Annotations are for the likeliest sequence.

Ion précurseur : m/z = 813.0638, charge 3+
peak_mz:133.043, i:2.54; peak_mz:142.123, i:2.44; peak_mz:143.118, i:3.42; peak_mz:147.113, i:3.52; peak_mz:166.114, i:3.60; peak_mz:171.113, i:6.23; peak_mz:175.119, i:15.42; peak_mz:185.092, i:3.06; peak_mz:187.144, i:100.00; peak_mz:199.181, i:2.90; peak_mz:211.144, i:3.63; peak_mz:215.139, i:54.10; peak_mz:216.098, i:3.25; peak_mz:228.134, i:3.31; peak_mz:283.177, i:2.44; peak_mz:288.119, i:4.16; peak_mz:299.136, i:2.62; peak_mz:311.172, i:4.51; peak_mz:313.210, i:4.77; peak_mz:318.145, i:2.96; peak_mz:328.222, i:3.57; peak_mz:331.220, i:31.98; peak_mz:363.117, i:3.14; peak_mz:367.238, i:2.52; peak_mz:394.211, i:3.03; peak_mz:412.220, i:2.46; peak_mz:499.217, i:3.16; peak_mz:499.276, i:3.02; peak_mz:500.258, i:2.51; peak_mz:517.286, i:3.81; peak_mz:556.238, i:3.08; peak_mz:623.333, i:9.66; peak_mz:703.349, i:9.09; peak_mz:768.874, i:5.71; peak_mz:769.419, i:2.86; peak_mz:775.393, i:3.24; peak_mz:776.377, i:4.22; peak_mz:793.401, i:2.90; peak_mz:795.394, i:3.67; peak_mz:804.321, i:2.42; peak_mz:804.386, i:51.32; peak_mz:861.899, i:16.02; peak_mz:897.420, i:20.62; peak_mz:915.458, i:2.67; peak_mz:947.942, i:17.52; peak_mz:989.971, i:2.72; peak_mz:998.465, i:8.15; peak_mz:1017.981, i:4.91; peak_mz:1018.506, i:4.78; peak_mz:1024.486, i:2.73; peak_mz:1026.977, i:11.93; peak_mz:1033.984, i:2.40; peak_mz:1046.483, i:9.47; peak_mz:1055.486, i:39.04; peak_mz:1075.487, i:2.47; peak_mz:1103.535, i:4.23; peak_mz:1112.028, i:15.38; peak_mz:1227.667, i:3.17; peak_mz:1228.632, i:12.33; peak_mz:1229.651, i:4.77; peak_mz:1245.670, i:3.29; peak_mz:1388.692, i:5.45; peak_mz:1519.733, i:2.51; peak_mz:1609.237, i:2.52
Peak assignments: imm. C(cam) at 133.04; internal LG-CO at 143.12; y2²⁺ at 166.11; internal LG at 171.11; y1 at 175.12; a2 at 187.14; internal PI at 211.14; b2 at 215.14; internal GGT at 216.10; internal LGG at 228.13; internal TAD at 288.12; y2-H2O at 313.21; b3 at 328.22; y2 at 331.22; internal AMC[Carbamidomethyl] at 363.12; b4-H2O at 367.24; y4-H2O at 499.28; y4-NH3 at 500.26; y4 at 517.29; y10²⁺ at 623.33; y11²⁺ at 703.35; y12²⁺ at 768.87; y6 at 793.40; y13²⁺ at 804.39; y14²⁺ at 861.90; y15²⁺ at 897.42; y16²⁺ at 947.94; y17²⁺ at 998.47; y18-H2O²⁺ at 1017.98; y18²⁺ at 1026.98; y19-H2O²⁺ at 1046.48; y19²⁺ at 1055.49; y20²⁺ at 1112.03; y10-NH3 at 1228.63
Candidates:
  TLLGGTTADAMC[Carbamidomethyl]PILEFEADRR	0.99
Molecular formula: C103H169N29O35S2
Monoisotopic mass: 2436.1777 Da
Precursor error: -3.3 ppm
Explained intensity: 84%
Bonds covered: 15 of 21
Taxon: Homo sapiens
Order taken from the database: T1-L2, P13-E16, F17-E18, A19-D20

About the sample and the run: Source organism: Homo sapiens. Recorded for this sample: clinical group: histologically normal; time: adult; material: monocytes; extract: basic reversed-phase peptide fractionation; method: basic reversed-phase fractionation, LTQ Orbitrap Elite; fraction: 24. Fragmentation was carried out by HCD.